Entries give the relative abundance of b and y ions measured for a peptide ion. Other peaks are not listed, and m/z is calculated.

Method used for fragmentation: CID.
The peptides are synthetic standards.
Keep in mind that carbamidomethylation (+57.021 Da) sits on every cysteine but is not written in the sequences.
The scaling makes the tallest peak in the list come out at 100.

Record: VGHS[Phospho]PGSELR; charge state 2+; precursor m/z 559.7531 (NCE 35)
175.119	6	y1+
288.203	31	y2+
294.156	30	b3+
413.179	3	y7++
416.155	2	b8++
417.246	9	y3+
461.154	9	b4+
472.697	39	b9++
481.708	100	y8++
504.278	2	y4+
615.229	2	b6+
658.352	4	y6+
702.261	2	b7+
825.350	23	y7+
831.303	5	b8+
944.387	5	b9+

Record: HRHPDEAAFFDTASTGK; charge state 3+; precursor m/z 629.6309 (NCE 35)
204.134	10	y2+
294.167	5	b2+
305.182	2	y3+
322.157	27	b5++
386.678	12	b6++
392.214	4	y4+
413.701	8	y8++
422.196	32	b7++
431.226	7	b3+
457.715	49	b8++
463.251	4	y5+
487.235	3	y9++
522.753	6	y10++
528.279	5	b4+
531.249	41	b9++
558.272	3	y11++
564.299	13	y6+
604.783	18	b10++
643.306	4	b5+
662.297	19	b11++
679.326	26	y7+
680.307	9	y13++
712.821	5	b12++
728.833	6	y14++
748.339	6	b13++
772.349	10	b6+
791.855	3	b14++
797.363	6	y15++
826.394	39	y8+
842.379	62	b15++
843.386	100	b7+
870.890	4	b16++
875.413	3	y16++
914.423	9	b8+
973.463	26	y9+
1044.500	10	y10+
1061.491	2	b9+
1115.537	3	y11+
1244.579	5	y12+

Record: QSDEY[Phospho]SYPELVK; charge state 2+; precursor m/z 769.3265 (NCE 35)
246.181	4	y2+
331.125	3	b3+
359.265	6	y3+
374.716	2	y6++
418.232	2	y7++
460.167	4	b4+
488.308	11	y4+
539.746	5	y8++
585.361	100	y5+
604.268	11	y9++
661.781	10	y10++
703.197	8	b5+
705.297	11	y11++
748.424	36	y6+
790.229	4	b6+
835.456	42	y7+
953.292	6	b7+
1050.345	3	b8+
1078.486	26	y8+
1179.388	3	b9+
1207.528	5	y9+
1292.472	2	b10+
1322.555	11	y10+
1391.540	7	b11+
1409.587	2	y11+

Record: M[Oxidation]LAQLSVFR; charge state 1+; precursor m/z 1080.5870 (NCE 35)
322.187	5	y2+
332.164	7	b3+
421.256	9	y3+
460.222	10	b4+
508.288	20	y4+
573.307	30	b5+
621.372	19	y5+
660.339	13	b6+
749.430	17	y6+
759.407	16	b7+
820.468	33	y7+
906.475	20	b8+
933.552	100	y8+

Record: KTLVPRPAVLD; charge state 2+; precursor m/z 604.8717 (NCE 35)
230.150	4	b2+
247.129	4	y2+
343.234	3	b3+
346.197	1	y3+
348.232	1	b6++
384.224	2	y7++
417.234	3	y4+
432.277	3	b8++
433.758	2	y8++
442.302	20	b4+
481.811	18	b9++
490.300	8	y9++
514.287	4	y5+
538.353	73	b10++
539.355	33	b5+
540.824	8	y10++
670.388	2	y6+
695.456	5	b6+
767.441	100	y7+
792.509	1	b7+
863.546	3	b8+
866.509	17	y8+
962.615	9	b9+
979.594	32	y9+
1075.699	1	b10+
1080.641	52	y10+

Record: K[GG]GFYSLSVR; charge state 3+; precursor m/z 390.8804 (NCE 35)
175.119	3	y1+
181.113	4	y3++
237.655	14	y4++
274.187	12	y2+
281.171	10	y5++
300.167	2	b2+
305.653	4	b4++
349.169	21	b5++
361.219	100	y3+
362.703	26	y6++
405.711	37	b6++
436.237	1	y7++
447.235	8	b3+
449.227	11	b7++
464.748	2	y8++
474.303	26	y4+
561.336	8	y5+
610.298	11	b4+
697.330	13	b5+
810.414	2	b6+

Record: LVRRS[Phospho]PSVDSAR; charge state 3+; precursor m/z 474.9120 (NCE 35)
167.098	2	y3++
175.119	6	y1+
185.134	6	b3++
213.160	2	b2+
246.156	1	y2+
263.185	5	b4++
333.188	31	y3+
346.684	62	b5++
366.188	100	y7++
369.261	5	b3+
395.210	1	b6++
438.726	15	b7++
448.215	44	y4+
449.687	8	y8++
488.260	4	b8++
525.362	3	b4+
545.774	25	b9++
547.283	33	y5+
589.290	5	b10++
605.788	12	y10++
624.808	3	b11++
634.315	10	y6+
655.322	3	y11++
692.360	18	b5+
731.368	61	y7+

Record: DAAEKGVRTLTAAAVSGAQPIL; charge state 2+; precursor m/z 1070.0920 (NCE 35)
342.239	18	y3+
387.151	4	b4+
470.297	8	y4+
515.246	4	b5+
541.334	1	y5+
572.267	3	b6+
598.356	4	y6+
607.330	2	b12++
642.849	3	b13++
671.336	7	b7+
678.367	6	b14++
685.388	25	y7+
727.902	14	b15++
734.928	2	y15++
771.418	13	b16++
784.456	18	y8+
799.928	3	b17++
812.973	6	y17++
827.437	11	b8+
835.447	16	b18++
855.493	17	y9+
877.020	14	y18++
899.476	98	b19++
926.531	11	y10+
928.485	8	b9+
941.541	8	y19++
948.003	14	b20++
977.060	6	y20++
997.568	8	y11+
1004.545	77	b21++
1012.579	53	y21++
1041.569	30	b10+
1098.615	7	y12+
1142.616	11	b11+
1211.699	2	y13+
1213.654	33	b12+
1284.691	49	b13+
1312.747	2	y14+
1355.728	37	b14+
1454.796	100	b15+
1468.848	9	y15+
1541.828	15	b16+
1567.917	2	y16+
1598.850	7	b17+
1624.938	17	y17+
1669.887	30	b18+
1753.033	1	y18+
1797.945	65	b19+

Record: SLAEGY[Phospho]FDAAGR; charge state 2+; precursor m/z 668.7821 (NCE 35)
201.123	8	b2+
232.140	9	y2+
272.160	9	b3+
303.178	11	y3+
374.215	10	y4+
401.203	12	b4+
440.173	3	y7++
458.225	3	b5+
468.684	6	y8++
489.242	9	y5+
533.206	16	y9++
568.724	100	y10++
625.266	5	y11++
636.310	33	y6+
701.254	7	b6+
848.323	5	b7+
879.340	13	y7+
936.361	70	y8+
963.350	7	b8+
1034.387	7	b9+
1065.404	15	y9+
1105.424	8	b10+
1136.441	17	y10+
1162.445	3	b11+

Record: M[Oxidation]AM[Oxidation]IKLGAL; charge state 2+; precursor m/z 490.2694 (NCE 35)
203.139	15	y2+
219.080	44	b2+
260.160	8	y3+
360.693	5	b6++
366.115	62	b3+
373.245	33	y4+
381.233	21	y7++
389.204	10	b7++
416.752	15	y8++
424.722	92	b8++
479.199	59	b4+
501.340	82	y5+
607.294	18	b5+
614.424	97	y6+
720.378	46	b6+
761.459	100	y7+
777.400	23	b7+
832.496	13	y8+
848.437	72	b8+